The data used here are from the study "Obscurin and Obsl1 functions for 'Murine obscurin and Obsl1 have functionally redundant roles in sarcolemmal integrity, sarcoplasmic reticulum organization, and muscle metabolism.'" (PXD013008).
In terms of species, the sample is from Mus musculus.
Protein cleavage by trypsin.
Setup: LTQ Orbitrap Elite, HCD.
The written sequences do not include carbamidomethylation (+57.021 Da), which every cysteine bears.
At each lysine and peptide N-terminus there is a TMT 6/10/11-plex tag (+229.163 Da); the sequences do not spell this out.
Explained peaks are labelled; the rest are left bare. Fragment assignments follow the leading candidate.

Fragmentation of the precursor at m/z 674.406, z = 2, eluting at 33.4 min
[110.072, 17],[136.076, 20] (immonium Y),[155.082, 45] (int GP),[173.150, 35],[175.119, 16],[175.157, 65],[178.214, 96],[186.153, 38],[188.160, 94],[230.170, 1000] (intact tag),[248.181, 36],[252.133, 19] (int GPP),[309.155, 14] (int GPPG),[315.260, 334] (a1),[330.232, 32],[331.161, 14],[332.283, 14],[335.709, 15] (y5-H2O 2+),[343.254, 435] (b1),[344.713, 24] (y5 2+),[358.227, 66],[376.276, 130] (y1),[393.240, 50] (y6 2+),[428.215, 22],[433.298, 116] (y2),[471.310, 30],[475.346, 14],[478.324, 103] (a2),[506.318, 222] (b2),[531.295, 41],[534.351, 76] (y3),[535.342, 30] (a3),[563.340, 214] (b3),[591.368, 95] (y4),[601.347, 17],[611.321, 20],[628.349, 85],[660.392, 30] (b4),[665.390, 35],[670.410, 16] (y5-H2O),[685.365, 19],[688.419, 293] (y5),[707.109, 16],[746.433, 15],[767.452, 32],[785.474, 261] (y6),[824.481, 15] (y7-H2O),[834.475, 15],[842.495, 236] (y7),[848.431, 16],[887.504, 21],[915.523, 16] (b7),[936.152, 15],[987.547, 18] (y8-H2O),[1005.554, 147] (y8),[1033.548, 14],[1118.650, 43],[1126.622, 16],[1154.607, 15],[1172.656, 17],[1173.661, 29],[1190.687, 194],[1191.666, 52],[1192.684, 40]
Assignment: LYGPPGTGK
Chance of being right: 0.99
Molecular formula: C57[13C]8H104N12[15N]2O16
Matched intensity: 75%
Neutral mass: 1346.797 Da
Termini: one end was not made by the enzyme
Order not fixed by the main ion series: none